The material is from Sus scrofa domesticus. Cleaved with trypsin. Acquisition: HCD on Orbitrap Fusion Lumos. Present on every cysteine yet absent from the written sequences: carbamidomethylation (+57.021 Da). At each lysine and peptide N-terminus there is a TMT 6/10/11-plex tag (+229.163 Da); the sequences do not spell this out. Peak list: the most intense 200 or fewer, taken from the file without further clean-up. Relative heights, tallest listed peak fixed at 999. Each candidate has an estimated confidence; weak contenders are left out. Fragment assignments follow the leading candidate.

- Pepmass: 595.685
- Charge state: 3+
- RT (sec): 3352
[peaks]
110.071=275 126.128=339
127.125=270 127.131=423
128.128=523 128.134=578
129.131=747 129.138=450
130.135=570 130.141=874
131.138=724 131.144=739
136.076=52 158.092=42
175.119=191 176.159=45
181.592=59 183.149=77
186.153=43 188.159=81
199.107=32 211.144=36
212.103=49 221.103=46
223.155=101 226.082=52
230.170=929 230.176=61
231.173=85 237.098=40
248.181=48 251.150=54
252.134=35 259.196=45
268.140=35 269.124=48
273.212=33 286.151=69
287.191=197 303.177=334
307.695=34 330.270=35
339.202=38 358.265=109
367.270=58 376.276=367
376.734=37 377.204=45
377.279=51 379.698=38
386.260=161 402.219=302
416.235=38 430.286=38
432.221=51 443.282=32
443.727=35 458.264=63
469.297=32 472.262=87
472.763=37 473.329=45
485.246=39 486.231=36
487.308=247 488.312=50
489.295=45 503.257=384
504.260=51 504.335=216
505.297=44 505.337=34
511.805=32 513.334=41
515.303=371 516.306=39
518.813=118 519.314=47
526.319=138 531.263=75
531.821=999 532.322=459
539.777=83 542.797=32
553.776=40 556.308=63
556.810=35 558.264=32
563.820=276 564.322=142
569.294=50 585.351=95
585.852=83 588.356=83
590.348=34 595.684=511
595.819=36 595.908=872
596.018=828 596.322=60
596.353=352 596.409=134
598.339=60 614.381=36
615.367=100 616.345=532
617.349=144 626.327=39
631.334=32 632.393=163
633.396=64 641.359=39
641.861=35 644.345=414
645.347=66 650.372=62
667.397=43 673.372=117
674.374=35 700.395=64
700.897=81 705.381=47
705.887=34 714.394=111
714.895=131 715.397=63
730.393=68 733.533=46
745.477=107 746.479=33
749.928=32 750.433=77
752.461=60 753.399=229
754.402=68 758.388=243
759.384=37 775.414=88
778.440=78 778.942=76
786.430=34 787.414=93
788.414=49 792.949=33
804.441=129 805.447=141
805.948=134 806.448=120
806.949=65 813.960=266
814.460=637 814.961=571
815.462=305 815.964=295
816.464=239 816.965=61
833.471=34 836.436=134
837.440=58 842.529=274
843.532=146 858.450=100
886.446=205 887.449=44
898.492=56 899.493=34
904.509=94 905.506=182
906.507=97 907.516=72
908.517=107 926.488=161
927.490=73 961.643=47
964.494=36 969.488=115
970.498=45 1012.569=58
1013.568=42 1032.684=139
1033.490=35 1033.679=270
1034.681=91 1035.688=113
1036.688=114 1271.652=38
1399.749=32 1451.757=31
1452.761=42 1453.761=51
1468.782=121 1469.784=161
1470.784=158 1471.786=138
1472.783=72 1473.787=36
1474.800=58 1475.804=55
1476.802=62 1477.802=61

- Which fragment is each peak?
  y1 +K = 376.28 | y2 +Q = 504.34 | y3 +Q = 632.39 | y4 +L = 745.48 | y5 +P = 842.53 | y8++ +GNR = 585.35 | y10++ +TE = 700.40 | y11++ +V = 749.93 | b1 +G = 287.19 | b2 +V = 386.26 | b3 +T = 487.31 | b4 +E = 616.35 | b5 +G = 673.37 | b6 +N = 787.41 | b7++ +R = 472.26 | b10++ +PLQ = 641.36 | y3-H2O = 614.38 | y3-NH3 = 615.37 | b3-H2O = 469.30 | b4-H2O = 598.34 | b7-NH3 = 926.49 | a1 = 259.20 | a2 = 358.27 | a4 = 588.36 | precursor+++ = 595.68 | int(PLQ) = 339.20 | cleaved tag = 230.17 | reporter ion = 126.13 | reporter ion = 127.13 | reporter ion = 127.13 | reporter ion = 128.13 | reporter ion = 128.13 | reporter ion = 129.13 | reporter ion = 129.14 | reporter ion = 130.14 | reporter ion = 130.14 | reporter ion = 131.14 | reporter ion = 131.14 | cleaved tag 13C = 231.17 | y1 13C = 377.28 | b7++ 13C = 472.76 | b3 13C = 488.31 | y2 13C = 505.34 | y8++ 13C = 585.85 | precursor+++ 13C = 596.02 | precursor+++ 13C2 = 596.35 | b4 13C = 617.35 | y3 13C = 633.40 | b10++ 13C = 641.86 | b5 13C = 674.37 | y10++ 13C = 700.90 | y4 13C = 746.48 | b6 13C = 788.41 | y5 13C = 843.53 | b7-NH3 13C = 927.49

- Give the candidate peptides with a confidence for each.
  1. GVTEGNRPLQQK | very high
Looks chimeric with: GDLENQM[Oxidation]HIAEQR/3 at m/z 595.96, with y1 = 175.12 | y2 = 303.18 | b2 = 402.22 | y3 = 432.22 | y4 = 503.26 | b3 = 515.30 | b4 = 644.35 | y6 = 753.40 | b5 = 758.39 | b6 = 886.45